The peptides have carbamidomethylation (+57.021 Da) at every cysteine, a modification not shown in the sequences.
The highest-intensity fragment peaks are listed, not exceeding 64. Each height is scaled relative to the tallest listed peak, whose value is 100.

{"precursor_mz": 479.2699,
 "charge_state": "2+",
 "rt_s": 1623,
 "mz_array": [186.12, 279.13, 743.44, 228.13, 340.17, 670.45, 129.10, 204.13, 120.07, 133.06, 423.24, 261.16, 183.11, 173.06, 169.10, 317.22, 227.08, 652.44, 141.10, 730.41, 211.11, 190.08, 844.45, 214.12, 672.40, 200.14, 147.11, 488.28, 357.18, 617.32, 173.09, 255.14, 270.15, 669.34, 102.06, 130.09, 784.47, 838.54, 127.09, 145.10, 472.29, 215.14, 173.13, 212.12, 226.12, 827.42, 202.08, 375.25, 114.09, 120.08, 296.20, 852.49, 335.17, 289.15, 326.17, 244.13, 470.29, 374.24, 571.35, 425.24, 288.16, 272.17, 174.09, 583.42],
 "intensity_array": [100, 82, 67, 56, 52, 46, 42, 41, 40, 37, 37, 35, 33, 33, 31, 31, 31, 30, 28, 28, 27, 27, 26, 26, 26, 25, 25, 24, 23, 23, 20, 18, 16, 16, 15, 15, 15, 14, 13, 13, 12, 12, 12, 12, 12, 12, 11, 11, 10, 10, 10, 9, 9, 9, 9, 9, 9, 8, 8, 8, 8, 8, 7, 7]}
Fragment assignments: 102.06 imm. E | 129.10 y1-H2O | 130.09 y1-NH3 | 147.11 y1 | 200.14 a2 | 211.11 b2-NH3 | 228.13 b2 | 244.13 y2-NH3 | 261.16 y2 | 357.18 internal NLE | 374.24 y3 | 488.28 y4 | 617.32 y5 | 730.41 y6 | 827.42 y7-NH3 | 844.45 y7
Peptide matches:
1. LNLENINK (0.99)
Mods: none
Molecular formula: C41H72N12O14
Matched intensity: 26%
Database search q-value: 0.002
Order not shown by the fragments: none

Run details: Protease: trypsin. Instrument: Q Exactive HF, HCD.